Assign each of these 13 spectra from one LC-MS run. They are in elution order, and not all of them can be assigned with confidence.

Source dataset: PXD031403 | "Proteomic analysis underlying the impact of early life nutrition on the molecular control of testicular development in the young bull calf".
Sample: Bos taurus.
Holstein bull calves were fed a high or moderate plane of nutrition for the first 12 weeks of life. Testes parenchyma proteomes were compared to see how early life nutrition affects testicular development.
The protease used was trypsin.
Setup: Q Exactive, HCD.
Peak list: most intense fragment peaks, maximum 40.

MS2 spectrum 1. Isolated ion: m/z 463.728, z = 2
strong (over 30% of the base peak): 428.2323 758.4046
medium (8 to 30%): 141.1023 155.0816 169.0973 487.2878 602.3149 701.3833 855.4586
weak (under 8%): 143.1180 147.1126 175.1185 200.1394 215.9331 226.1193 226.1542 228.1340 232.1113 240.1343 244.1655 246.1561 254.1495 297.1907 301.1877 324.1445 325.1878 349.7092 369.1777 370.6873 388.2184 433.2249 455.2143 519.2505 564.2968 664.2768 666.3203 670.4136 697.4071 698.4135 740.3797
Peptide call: WHELDAR - 0.90
Interpreted peaks: 175.1185 -> y1, 246.1561 -> y2, 370.6873 -> y6²⁺, 324.1445 -> b2, 455.2143 -> precursor-NH3²⁺
Likely co-fragmented peptide: APGVDVSGPK/2 at m/z 463.75, with 147.1126 -> y1, 169.0973 -> b2, 226.1193 -> b3, 244.1655 -> y2, 301.1877 -> y3, 325.1878 -> b4, 388.2184 -> y4, 487.2878 -> y5, 602.3149 -> y6, 701.3833 -> y7, 758.4046 -> y8, 855.4586 -> y9

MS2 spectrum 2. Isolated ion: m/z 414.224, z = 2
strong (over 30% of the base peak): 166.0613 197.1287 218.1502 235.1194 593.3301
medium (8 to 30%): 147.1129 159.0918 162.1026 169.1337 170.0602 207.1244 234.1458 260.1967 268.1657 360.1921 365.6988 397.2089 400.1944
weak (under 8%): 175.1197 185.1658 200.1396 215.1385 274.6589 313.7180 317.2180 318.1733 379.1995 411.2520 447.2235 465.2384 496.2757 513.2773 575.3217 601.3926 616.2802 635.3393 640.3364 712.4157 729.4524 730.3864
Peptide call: LGEPFHK - 0.85
Interpreted peaks: 147.1129 -> y1, 397.2089 -> b4, 379.1995 -> b4-H2O

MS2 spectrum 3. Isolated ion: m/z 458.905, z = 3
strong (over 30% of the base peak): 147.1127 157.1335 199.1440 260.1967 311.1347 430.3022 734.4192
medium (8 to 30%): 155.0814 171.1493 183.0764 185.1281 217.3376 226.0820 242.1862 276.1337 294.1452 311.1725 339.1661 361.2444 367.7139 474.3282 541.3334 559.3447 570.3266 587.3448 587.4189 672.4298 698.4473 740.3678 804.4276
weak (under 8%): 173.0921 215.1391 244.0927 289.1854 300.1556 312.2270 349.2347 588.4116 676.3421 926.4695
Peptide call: ATYLSVADEHLR - 0.75; else DLNMDNIVAEIK - 0.05
The fragments do not clearly separate these candidates.
Interpreted peaks for the first candidate: 740.3678 -> y6, 926.4695 -> y8, 173.0921 -> b2, 155.0814 -> b2-H2O

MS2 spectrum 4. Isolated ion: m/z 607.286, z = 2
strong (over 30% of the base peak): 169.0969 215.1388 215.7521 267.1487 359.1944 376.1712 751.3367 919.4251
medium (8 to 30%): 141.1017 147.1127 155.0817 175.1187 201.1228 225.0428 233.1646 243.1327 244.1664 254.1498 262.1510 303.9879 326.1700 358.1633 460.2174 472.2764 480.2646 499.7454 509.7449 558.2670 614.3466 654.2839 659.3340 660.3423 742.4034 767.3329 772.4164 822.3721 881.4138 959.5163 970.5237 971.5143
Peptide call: FFPAPYNDSR - 0.99
Interpreted peaks: 175.1187 -> y1, 262.1510 -> y2, 654.2839 -> y5, 751.3367 -> y6, 376.1712 -> y6²⁺, 822.3721 -> y7, 919.4251 -> y8, 460.2174 -> y8²⁺, 267.1487 -> a2

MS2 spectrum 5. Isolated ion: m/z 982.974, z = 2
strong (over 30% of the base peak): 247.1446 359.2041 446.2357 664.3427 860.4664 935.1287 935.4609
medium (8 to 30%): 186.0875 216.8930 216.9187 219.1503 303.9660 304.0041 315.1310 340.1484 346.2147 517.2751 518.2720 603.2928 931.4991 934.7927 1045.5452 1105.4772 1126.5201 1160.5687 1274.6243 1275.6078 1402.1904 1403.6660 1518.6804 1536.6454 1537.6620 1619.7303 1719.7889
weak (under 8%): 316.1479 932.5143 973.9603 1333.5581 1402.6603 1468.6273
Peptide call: VFVTDENDNAPVFASPSR - 0.99
Interpreted peaks: 359.2041 -> y3, 446.2357 -> y4, 517.2751 -> y5, 664.3427 -> y6, 860.4664 -> y8, 931.4991 -> y9, 1045.5452 -> y10, 1160.5687 -> y11, 1274.6243 -> y12, 1403.6660 -> y13, 1518.6804 -> y14, 1619.7303 -> y15, 247.1446 -> b2, 346.2147 -> b3, 1105.4772 -> b10, 219.1503 -> a2, 973.9603 -> precursor-H2O²⁺, 186.0875 -> internal NA

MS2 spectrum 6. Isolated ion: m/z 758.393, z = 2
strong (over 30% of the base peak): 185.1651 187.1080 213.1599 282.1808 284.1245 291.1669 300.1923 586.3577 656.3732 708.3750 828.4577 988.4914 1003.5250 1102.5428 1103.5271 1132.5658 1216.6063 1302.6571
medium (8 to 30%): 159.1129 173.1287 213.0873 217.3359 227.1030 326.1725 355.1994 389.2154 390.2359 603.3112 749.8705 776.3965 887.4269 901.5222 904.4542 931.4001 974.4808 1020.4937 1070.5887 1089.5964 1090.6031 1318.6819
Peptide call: SVLLDC(+57.02)ATPDAVVR - 0.90
Interpreted peaks: 656.3732 -> y6, 828.4577 -> y8, 988.4914 -> y9, 1216.6063 -> y11, 187.1080 -> b2, 300.1923 -> b3, 282.1808 -> b3-H2O, 159.1129 -> a2, 284.1245 -> internal PDA

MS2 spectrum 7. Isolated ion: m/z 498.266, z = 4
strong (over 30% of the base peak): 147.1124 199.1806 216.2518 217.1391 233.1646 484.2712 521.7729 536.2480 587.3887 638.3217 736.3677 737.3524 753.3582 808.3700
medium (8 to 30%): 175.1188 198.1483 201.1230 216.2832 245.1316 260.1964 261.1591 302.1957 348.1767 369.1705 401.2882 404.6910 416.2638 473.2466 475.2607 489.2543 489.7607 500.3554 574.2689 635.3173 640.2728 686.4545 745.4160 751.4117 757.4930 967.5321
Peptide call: HSAQIHTPVAIM(+15.99)ELEIGK - 0.45
Interpreted peaks: 147.1124 -> y1, 521.7729 -> b10²⁺

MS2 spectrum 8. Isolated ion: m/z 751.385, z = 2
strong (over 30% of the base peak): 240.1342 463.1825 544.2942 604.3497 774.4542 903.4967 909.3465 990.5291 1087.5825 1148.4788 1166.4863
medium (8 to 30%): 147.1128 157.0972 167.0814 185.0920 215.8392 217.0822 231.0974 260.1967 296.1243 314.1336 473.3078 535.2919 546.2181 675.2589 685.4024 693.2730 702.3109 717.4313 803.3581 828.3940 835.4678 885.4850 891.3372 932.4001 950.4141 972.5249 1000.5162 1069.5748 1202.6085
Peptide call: TELDAHFESLLAR - 0.90
Interpreted peaks: 835.4678 -> y7, 972.5249 -> y8, 231.0974 -> b2
Likely co-fragmented peptide: EKPSYDTETDPSEGLMNVLK/3 at m/z 751.69, with 147.1128 -> y1, 260.1967 -> y2, 473.3078 -> y4, 604.3497 -> y5, 717.4313 -> y6, 774.4542 -> y7, 903.4967 -> y8, 950.4141 -> b8, 990.5291 -> y9, 1087.5825 -> y10, 1166.4863 -> b10, 1202.6085 -> y11

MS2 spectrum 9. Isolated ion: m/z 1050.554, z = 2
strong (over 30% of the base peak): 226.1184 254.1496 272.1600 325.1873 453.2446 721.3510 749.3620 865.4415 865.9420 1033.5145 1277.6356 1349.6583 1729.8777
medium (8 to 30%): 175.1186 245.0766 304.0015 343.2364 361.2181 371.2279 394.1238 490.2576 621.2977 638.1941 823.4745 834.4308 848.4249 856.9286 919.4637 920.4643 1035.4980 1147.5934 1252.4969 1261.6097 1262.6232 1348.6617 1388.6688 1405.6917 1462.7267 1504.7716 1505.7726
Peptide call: ASLVPQVQPSTSALPTNFDK - 0.90
Interpreted peaks: 721.3510 -> y6, 834.4308 -> y7, 1277.6356 -> y12, 1405.6917 -> y13, 1504.7716 -> y14, 1729.8777 -> y16, 865.4415 -> y16²⁺, 272.1600 -> b3, 371.2279 -> b4, 823.4745 -> b8, 1388.6688 -> y13-NH3, 856.9286 -> y16-NH3²⁺, 254.1496 -> b3-H2O, 343.2364 -> a4, 226.1184 -> internal PQ, 325.1873 -> internal VPQ, 453.2446 -> internal PQVQ, 865.9420 -> y16²⁺+i, 1505.7726 -> y14+i
Likely co-fragmented peptide: DEYDDLSDLNAVQMESVR/2 at m/z 1049.97, with 175.1186 -> y1, 245.0766 -> b2, 361.2181 -> y3, 490.2576 -> y4, 621.2977 -> y5, 638.1941 -> b5, 749.3620 -> y6, 848.4249 -> y7, 919.4637 -> y8, 1033.5145 -> y9

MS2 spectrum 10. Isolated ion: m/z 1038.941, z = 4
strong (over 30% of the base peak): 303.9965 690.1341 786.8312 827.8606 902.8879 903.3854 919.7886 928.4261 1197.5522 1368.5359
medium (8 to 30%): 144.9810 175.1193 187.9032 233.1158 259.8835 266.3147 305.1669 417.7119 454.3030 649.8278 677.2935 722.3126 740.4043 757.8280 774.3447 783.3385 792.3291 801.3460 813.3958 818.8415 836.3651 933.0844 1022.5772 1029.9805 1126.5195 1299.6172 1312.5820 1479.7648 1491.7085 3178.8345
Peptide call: LGLGIDEDDPTADDSSAAVTEEM(+15.99)PPLEGDDDTSRMEEVD - 0.60
Interpreted peaks: 233.1158 -> y2, 1368.5359 -> y12, 902.8879 -> y16²⁺, 454.3030 -> b5, 813.3958 -> b8, 928.4261 -> b9, 1126.5195 -> b11, 1197.5522 -> b12, 1312.5820 -> b13, 903.3854 -> y16²⁺+i

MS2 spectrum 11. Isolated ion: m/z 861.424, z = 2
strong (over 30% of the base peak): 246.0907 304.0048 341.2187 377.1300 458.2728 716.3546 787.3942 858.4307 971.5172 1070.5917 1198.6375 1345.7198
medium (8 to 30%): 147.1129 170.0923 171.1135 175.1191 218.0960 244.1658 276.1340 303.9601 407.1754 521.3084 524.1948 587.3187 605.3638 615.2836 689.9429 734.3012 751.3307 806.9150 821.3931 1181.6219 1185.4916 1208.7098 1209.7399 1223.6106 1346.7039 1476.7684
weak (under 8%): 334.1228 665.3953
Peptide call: NMMFQVLAAEEPSVR - 0.99
Interpreted peaks: 175.1191 -> y1, 458.2728 -> y4, 587.3187 -> y5, 716.3546 -> y6, 787.3942 -> y7, 858.4307 -> y8, 971.5172 -> y9, 1070.5917 -> y10, 1198.6375 -> y11, 1345.7198 -> y12, 1476.7684 -> y13, 246.0907 -> b2, 377.1300 -> b3, 524.1948 -> b4, 751.3307 -> b6, 1181.6219 -> y11-NH3, 734.3012 -> b6-NH3, 218.0960 -> a2, 276.1340 -> internal FQ, 341.2187 -> internal QVL, 407.1754 -> internal MFQ

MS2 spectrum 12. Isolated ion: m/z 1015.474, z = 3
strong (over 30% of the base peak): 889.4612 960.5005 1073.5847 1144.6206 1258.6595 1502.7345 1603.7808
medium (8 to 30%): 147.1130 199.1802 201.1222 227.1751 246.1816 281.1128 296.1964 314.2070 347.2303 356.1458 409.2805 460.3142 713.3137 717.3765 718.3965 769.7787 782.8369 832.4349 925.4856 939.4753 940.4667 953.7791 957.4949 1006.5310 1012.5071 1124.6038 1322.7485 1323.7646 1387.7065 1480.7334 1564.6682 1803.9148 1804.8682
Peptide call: HGFELVELSPEELPEEDDDFPESTGVK - 0.60
Interpreted peaks: 147.1130 -> y1, 246.1816 -> y2, 717.3765 -> y7, 1564.6682 -> y14, 782.8369 -> y14²⁺, 925.4856 -> b8, 1012.5071 -> b9, 1480.7334 -> b13
Likely co-fragmented peptide: LISLTDENALAGNEELTVK/2 at m/z 1015.54, with 227.1751 -> b2, 314.2070 -> b3, 347.2303 -> y3, 460.3142 -> y4, 718.3965 -> y6, 889.4612 -> y8, 957.4949 -> b9, 960.5005 -> y9, 1073.5847 -> y10, 1144.6206 -> y11, 1258.6595 -> y12, 1387.7065 -> y13, 1502.7345 -> y14, 1603.7808 -> y15

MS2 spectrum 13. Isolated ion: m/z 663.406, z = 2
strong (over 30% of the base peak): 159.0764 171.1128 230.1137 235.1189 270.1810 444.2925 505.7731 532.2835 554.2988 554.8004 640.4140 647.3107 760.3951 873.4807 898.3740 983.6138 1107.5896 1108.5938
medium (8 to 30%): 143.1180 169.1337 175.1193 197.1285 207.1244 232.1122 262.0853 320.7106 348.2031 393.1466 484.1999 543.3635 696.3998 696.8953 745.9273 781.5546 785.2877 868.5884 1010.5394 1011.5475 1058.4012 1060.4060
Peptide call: SAALDSPVLLVIK - 0.90
Interpreted peaks: 781.5546 -> y7, 868.5884 -> y8, 983.6138 -> y9, 159.0764 -> b2, 230.1137 -> b3